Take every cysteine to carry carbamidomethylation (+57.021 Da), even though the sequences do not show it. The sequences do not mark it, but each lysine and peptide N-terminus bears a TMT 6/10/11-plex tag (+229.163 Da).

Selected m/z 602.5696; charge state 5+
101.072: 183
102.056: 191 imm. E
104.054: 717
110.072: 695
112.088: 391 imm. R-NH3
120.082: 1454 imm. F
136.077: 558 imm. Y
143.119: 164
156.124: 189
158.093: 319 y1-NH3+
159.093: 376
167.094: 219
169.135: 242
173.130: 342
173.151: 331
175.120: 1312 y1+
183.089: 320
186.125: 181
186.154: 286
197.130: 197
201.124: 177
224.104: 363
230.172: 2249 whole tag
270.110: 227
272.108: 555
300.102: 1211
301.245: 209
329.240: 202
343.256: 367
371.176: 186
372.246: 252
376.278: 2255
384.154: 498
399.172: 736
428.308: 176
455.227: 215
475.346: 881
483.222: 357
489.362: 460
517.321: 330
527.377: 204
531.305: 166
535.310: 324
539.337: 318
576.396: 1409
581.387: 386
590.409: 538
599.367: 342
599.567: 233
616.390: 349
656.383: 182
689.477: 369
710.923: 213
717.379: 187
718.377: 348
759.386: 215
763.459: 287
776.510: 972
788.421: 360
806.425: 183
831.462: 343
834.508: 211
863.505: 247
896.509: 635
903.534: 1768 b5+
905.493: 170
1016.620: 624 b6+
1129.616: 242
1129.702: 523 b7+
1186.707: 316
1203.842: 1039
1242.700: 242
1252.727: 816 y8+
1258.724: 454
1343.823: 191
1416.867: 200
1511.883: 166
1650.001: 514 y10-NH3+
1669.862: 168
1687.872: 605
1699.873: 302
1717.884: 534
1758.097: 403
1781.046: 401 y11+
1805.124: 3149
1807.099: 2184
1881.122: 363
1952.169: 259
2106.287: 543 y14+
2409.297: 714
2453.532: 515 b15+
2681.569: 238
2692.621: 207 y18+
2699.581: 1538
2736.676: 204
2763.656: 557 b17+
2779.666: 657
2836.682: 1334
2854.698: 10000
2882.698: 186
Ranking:
#1 SGKGDIIVNGKPIKEYFAR 99%
Modifications: only the fixed ones
Monoisotopic mass: 3007.7994 Da
Error: +4.1 ppm
Intensity explained: 21%
Bonds covered: 9 of 18
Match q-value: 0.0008
Organism: Cupriavidus necator
Order not shown by the fragments: G2-D5, N9-K11, P12-E15, Y16-F17

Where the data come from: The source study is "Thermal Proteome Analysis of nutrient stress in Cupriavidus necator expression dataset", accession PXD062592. The sample originates from Cupriavidus necator H16. Sample conditions: strain: H16; material: cells. Digest: trypsin. Analysis was carried out on Q Exactive. Fragments with a clear isotope pattern were recalculated as singly charged ions.